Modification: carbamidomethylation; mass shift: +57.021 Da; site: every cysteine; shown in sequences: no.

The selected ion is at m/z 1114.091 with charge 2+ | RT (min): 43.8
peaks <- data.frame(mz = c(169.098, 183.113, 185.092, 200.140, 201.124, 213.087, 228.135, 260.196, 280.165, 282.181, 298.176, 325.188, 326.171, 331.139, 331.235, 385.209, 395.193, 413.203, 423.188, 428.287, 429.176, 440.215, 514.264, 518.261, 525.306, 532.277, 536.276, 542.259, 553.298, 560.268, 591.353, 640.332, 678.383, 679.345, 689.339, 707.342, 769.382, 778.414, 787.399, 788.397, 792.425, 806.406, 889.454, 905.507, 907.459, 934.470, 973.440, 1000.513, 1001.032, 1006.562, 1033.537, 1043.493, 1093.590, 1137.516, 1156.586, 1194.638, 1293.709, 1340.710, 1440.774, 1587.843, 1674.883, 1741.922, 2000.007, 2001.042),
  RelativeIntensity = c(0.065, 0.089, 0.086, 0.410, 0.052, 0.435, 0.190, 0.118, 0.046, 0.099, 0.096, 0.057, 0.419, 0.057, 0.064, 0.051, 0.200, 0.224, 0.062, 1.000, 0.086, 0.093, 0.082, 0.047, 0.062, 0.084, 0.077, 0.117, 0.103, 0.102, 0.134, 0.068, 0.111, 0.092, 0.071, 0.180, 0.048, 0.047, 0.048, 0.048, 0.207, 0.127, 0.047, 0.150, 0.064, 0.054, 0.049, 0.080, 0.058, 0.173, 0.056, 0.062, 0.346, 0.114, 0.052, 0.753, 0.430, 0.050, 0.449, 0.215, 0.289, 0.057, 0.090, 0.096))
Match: LVENPSLENSPLAQKAM(ox)KNK, 60%
Peaks accounted for:
| m/z | ion |
|---|---|
| 525.31 | a5 |
| 536.28 | y4 |
| 553.30 | b5 |
| 640.33 | b6 |
| 934.47 | y17-18^2 |
| 1587.84 | y14 |
| 1674.88 | y15 |

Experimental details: Sample details: organism: Helicobacter pylori. enzyme=trypsin.